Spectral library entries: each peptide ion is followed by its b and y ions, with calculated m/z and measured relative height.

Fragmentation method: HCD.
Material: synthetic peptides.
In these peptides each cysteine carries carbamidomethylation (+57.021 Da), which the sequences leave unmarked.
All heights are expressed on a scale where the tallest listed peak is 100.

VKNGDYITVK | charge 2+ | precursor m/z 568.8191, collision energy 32
```text
147.113|15.0 "y1"
228.171|33.0 "b2"
347.229|15.0 "y3"
446.232|7.0 "b8^2+"
519.285|65.0 "y9^2+"
790.409|8.0 "b7"
795.425|5.0 "y7"
891.457|22.0 "b8"
909.468|100.0 "y8"
990.525|2.0 "b9"
1037.563|7.0 "y9"
```

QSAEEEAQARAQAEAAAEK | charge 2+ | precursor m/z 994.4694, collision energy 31
```text
147.113|45.0 "y1"
216.098|27.0 "b2"
276.155|70.0 "y2"
287.135|9.0 "b3"
347.193|100.0 "y3"
416.178|8.0 "b4"
418.230|78.0 "y4"
489.267|86.0 "y5"
618.309|23.0 "y6"
650.300|10.0 "b12^2+"
657.842|23.0 "y13^2+"
674.263|7.0 "b6"
685.818|10.0 "b13^2+"
689.346|38.0 "y7"
722.363|25.0 "y14^2+"
745.300|8.0 "b7"
750.340|28.0 "b14^2+"
785.858|43.0 "b15^2+"
786.884|27.0 "y15^2+"
817.405|9.0 "y8"
821.377|30.0 "b16^2+"
851.406|20.0 "y16^2+"
856.895|23.0 "b17^2+"
886.924|43.0 "y17^2+"
888.442|22.0 "y9"
921.417|39.0 "b18^2+"
930.440|28.0 "y18^2+"
1044.543|19.0 "y10"
1100.497|11.0 "b10"
1115.580|34.0 "y11"
1171.534|18.0 "b11"
1243.639|27.0 "y12"
1299.592|26.0 "b12"
1370.630|21.0 "b13"
1443.719|21.0 "y14"
1499.672|41.0 "b14"
1570.709|27.0 "b15"
1572.761|10.0 "y15"
1641.746|25.0 "b16"
1712.783|22.0 "b17"
```

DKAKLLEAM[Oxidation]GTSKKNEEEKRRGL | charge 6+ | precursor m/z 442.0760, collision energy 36
```text
132.102|7.0 "y1"
189.123|2.0 "y2"
222.134|3.0 "b4^2+"
244.129|22.0 "b2"
278.676|18.0 "b5^2+"
315.166|24.0 "b3"
315.214|100.0 "y5^2+"
335.218|10.0 "b6^2+"
339.520|2.0 "b9^3+"
345.224|4.0 "y3"
377.535|3.0 "y9^3+"
379.735|27.0 "y6^2+"
392.209|3.0 "b11^3+"
399.740|15.0 "b7^2+"
420.234|22.0 "y10^3+"
435.258|43.0 "b8^2+"
443.261|23.0 "b4"
444.257|46.0 "y7^2+"
462.932|22.0 "y11^3+"
491.943|78.0 "y12^3+"
508.778|36.0 "y8^2+"
525.625|27.0 "y13^3+"
544.632|95.0 "y14^3+"
556.345|13.0 "b5"
565.799|74.0 "y9^2+"
587.645|12.0 "b16^3+"
593.644|14.0 "y15^3+"
617.323|11.0 "y16^3+"
629.847|93.0 "y10^2+"
660.337|5.0 "y17^3+"
693.894|15.0 "y11^2+"
737.410|21.0 "y12^2+"
816.443|9.0 "y14^2+"
869.509|2.0 "b8"
```

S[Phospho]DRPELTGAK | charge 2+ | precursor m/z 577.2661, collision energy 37
```text
147.113|100.0 "y1"
218.150|37.0 "y2"
275.171|44.0 "y3"
358.203|7.0 "y7^2+"
376.219|26.0 "y4"
436.253|61.0 "y8^2+"
439.134|5.0 "b3"
489.303|13.0 "y5"
493.767|43.0 "y9^2+"
618.346|6.0 "y6"
665.229|6.0 "b5"
715.398|43.0 "y7"
936.382|5.0 "b8"
1007.419|3.0 "b9"
```

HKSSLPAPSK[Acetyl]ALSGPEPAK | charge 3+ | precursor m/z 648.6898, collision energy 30
```text
147.113|22.0 "y1"
218.150|7.0 "y2"
266.161|12.0 "b2"
315.203|64.0 "y3"
325.685|3.0 "b6^2+"
361.203|12.0 "b7^2+"
409.730|8.0 "b8^2+"
444.245|2.0 "y4"
520.293|8.0 "y10^2+"
538.298|24.0 "b10^2+"
541.298|15.0 "y5"
553.309|27.0 "b5"
573.817|39.0 "b11^2+"
598.320|45.0 "y6"
612.335|100.0 "y12^2+"
630.359|15.0 "b12^2+"
650.362|8.0 "b6"
673.875|3.0 "b13^2+"
685.352|83.0 "y7"
696.380|4.0 "y14^2+"
721.399|67.0 "b7"
798.436|61.0 "y8"
815.433|7.0 "b16^2+"
869.473|71.0 "y9"
905.484|11.0 "b9"
1039.578|16.0 "y10"
1075.589|3.0 "b10"
1126.610|19.0 "y11"
1146.627|3.0 "b11"
1223.663|24.0 "y12"
```

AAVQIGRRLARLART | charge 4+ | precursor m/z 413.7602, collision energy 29
```text
143.081|20.0 "b2"
398.251|22.9 "b11^3+"
428.277|8.6 "y11^3+"
460.288|5.7 "y4"
470.964|42.8 "y12^3+"
503.986|100.0 "y13^3+"
527.666|94.3 "y14^3+"
```

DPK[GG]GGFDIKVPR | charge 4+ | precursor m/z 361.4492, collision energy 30
```text
175.119|25.0 "y1"
213.087|12.0 "b2"
228.116|3.0 "b3^2+"
250.171|21.0 "y4^2+"
272.172|60.0 "y2"
306.713|71.0 "y5^2+"
364.227|20.0 "y6^2+"
371.240|87.0 "y3"
437.761|17.0 "y7^2+"
455.225|7.0 "b3"
466.272|16.0 "y8^2+"
494.782|55.0 "y9^2+"
499.335|100.0 "y4"
612.419|23.0 "y5"
716.336|5.0 "b6"
727.446|22.0 "y6"
988.557|7.0 "y9"
```

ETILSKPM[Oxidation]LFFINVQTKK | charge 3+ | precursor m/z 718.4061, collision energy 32
```text
147.113|41.9 "y1"
231.098|41.9 "b2"
275.208|12.9 "y2"
344.182|16.1 "b3"
376.255|19.4 "y3"
415.758|6.5 "y7^2+"
489.293|9.7 "y8^2+"
504.314|16.1 "y4"
562.827|3.2 "y9^2+"
603.382|16.1 "y5"
717.425|64.5 "y6"
718.897|83.9 "b12^2+"
741.413|87.1 "y12^2+"
805.460|29.0 "y13^2+"
830.509|58.1 "y7"
848.976|70.9 "y14^2+"
905.518|100.0 "y15^2+"
962.060|38.7 "y16^2+"
977.578|61.3 "y8"
1012.584|9.7 "y17^2+"
1029.565|9.7 "b9"
1124.646|25.8 "y9"
1237.730|9.7 "y10"
1481.818|22.6 "y12"
```

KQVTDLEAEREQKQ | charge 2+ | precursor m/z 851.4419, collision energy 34
```text
147.076|16.0 "y1"
257.161|26.0 "b2"
275.171|17.0 "y2"
356.229|35.0 "b3"
403.230|2.0 "y3"
457.277|7.0 "b4"
572.304|20.0 "b5"
650.331|3.0 "b11^2+"
673.831|3.0 "y11^2+"
685.388|10.0 "b6"
688.374|20.0 "y5"
714.360|9.0 "b12^2+"
723.365|9.0 "y12^2+"
778.407|50.0 "b13^2+"
787.394|19.0 "y13^2+"
814.430|7.0 "b7"
817.416|15.0 "y6"
885.468|3.0 "b8"
888.453|49.0 "y7"
1014.510|4.0 "b9"
1017.496|44.0 "y8"
1130.580|68.0 "y9"
1170.611|4.0 "b10"
1245.607|53.0 "y10"
1299.654|25.0 "b11"
1346.655|100.0 "y11"
1427.713|18.0 "b12"
1445.723|96.0 "y12"
1573.782|20.0 "y13"
```

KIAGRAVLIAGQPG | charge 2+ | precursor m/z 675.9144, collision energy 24
```text
173.092|76.0 "y2"
242.186|2.0 "b2"
301.151|2.0 "y3"
358.172|2.0 "y4"
429.209|4.0 "y5"
461.813|4.0 "b9^2+"
497.332|5.0 "b10^2+"
525.843|3.0 "b11^2+"
526.346|2.0 "b5"
542.293|2.0 "y6"
589.872|100.0 "b12^2+"
638.398|6.0 "b13^2+"
655.377|2.0 "y7"
696.452|4.0 "b7"
809.536|4.0 "b8"
922.620|10.0 "b9"
993.657|7.0 "b10"
1050.678|5.0 "b11"
1109.643|3.0 "y12"
1178.737|46.0 "b12"
1222.727|1.0 "y13"
```

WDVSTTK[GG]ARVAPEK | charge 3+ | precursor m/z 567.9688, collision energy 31
```text
147.113|22.0 "y1"
187.108|17.0 "y3^2+"
276.155|4.0 "y2"
302.114|48.0 "b2"
373.208|39.0 "y3"
385.730|2.0 "y7^2+"
401.182|5.0 "b3"
444.245|6.0 "y4"
506.799|5.0 "y8^2+"
543.314|4.0 "y5"
557.322|19.0 "y9^2+"
607.846|31.0 "y10^2+"
651.362|100.0 "y11^2+"
699.415|5.0 "y6"
700.896|79.0 "y12^2+"
758.410|70.0 "y13^2+"
770.452|13.0 "y7"
778.397|5.0 "b13^2+"
1012.590|6.0 "y8"
1113.637|5.0 "y9"
1301.717|2.0 "y11"
```

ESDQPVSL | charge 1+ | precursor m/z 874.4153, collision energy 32
```text
217.082|8.0 "b2"
219.134|21.0 "y2"
332.109|8.0 "b3"
415.255|100.0 "y4"
460.167|20.0 "b4"
557.220|9.0 "b5"
656.289|8.0 "b6"
```